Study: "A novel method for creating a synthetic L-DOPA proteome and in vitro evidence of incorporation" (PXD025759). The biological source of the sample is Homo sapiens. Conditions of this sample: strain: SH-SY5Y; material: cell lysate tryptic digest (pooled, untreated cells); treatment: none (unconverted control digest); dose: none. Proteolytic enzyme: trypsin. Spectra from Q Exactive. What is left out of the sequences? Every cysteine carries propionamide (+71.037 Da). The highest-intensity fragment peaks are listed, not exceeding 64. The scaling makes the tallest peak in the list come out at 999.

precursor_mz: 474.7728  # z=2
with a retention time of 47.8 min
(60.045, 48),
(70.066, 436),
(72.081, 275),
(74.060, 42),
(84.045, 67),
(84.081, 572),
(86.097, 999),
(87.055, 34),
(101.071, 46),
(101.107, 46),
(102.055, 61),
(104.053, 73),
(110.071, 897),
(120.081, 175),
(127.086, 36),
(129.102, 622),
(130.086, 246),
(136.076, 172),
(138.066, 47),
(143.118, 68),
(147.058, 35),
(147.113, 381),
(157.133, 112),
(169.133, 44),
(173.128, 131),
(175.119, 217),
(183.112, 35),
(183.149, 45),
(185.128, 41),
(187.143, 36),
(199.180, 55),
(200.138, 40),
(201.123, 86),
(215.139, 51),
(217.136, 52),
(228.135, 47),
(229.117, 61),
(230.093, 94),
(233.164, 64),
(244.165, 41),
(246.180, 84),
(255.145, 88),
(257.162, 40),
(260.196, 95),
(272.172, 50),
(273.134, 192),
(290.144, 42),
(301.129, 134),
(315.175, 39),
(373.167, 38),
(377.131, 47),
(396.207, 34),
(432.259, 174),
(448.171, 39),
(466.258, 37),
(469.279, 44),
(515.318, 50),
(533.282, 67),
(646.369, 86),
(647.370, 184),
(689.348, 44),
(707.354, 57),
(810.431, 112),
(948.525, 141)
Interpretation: KLCMAALK
Certainty: strong, 90%
PTMs: only the fixed ones; Chemical formula: C41H77N11O10S2; Calculated monoisotopic mass: 947.5296 Da; Bond coverage: 3 of 7; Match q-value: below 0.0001; Neutral mass: 947.531 Da; Stretches of unproven order: K1-L2, C3-A6
Labelled peaks:
y1: 147.113
y2: 260.196
y6: 707.354
b6: 689.348
y1-H2O: 129.102
y1-NH3: 130.086
a1: 101.107
precursor-NH3++: 466.258
internal CMA: 377.131
internal CMAA: 448.171
imm. K-NH3: 84.081
imm. L/I: 86.097
imm. M: 104.053